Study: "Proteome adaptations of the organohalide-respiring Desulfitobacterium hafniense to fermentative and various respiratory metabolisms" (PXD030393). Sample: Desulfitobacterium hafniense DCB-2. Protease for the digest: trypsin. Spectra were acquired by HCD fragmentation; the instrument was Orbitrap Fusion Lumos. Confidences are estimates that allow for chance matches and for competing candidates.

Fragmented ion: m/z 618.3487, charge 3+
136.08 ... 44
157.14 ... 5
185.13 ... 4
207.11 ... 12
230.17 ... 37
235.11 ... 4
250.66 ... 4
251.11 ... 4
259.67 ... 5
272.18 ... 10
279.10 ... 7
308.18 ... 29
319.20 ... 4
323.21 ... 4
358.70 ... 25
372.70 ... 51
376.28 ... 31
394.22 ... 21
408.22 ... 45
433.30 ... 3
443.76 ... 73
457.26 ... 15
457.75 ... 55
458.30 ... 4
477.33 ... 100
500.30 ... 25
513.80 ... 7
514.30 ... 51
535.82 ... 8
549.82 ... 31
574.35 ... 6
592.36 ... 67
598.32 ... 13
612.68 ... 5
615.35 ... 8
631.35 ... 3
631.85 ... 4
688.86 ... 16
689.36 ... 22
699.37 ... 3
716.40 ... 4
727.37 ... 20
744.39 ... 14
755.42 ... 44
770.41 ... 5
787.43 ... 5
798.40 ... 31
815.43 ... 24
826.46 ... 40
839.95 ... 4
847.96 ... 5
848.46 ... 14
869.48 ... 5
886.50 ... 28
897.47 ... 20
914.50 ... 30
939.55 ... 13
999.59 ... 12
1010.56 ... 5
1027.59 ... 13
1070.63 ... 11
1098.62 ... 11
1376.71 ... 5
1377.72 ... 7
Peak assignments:
- y1 +K[+229.1629], 376.28
- y2 +T, 477.33
- y3 +D, 592.36
- y4 +Y, 755.42
- y5 +A, 826.46
- y6 +L, 939.55
- b2(2+) +[+229.1629]-NR, 250.66
- b3 +D, 615.35
- b3(2+), 308.18
- b4 +E, 744.39
- b4(2+), 372.70
- b5 +A, 815.43
- b5(2+), 408.22
- b6 +V, 914.50
- b6(2+), 457.75
- b7 +L, 1027.59
- b7(2+), 514.30
- b8 +A, 1098.62
- b8(2+), 549.82
- b9(2+) +Y, 631.35
- b10 +D, 1376.71
- b10(2+), 688.86
- y3-H2O, 574.35
- b3-NH3, 598.32
- b4-NH3, 727.37
- b5-NH3, 798.40
- b6-NH3, 897.47
- b7-NH3, 1010.56
- a4, 716.40
- a5, 787.43
- a6, 886.50
- a7, 999.59
- a8, 1070.63
- precursor-NH3(3+), 612.68
- internal LA-CO, 157.14
- internal LA, 185.13
- internal AY-CO, 207.11
- internal AY, 235.11
- internal YD-CO, 251.11
- internal YD, 279.10
- imm Y, 136.08
- intact tag, 230.17
- b9(2+)+i, 631.85
- b10(2+)+i, 689.36
- b10+i, 1377.72
Candidate peptides: {"[+229.1629]-NRDEAVLAYDTK[+229.1629]": "99%"}
Mods: a TMT 6/10/11-plex tag on the N-terminus and a TMT 6/10/11-plex tag on K12
Molecular formula: C75[13C]8H135N19[15N]2O26
Theoretical neutral mass: 1852.0096 Da
Mass error: +7.9 ppm
Bonds covered: 10 of 11
Source protein: DNA-directed RNA polymerase subunit beta' (rpoC, Q250N9)
Taxon: Desulfitobacterium hafniense
Measured neutral mass: 1852.024 Da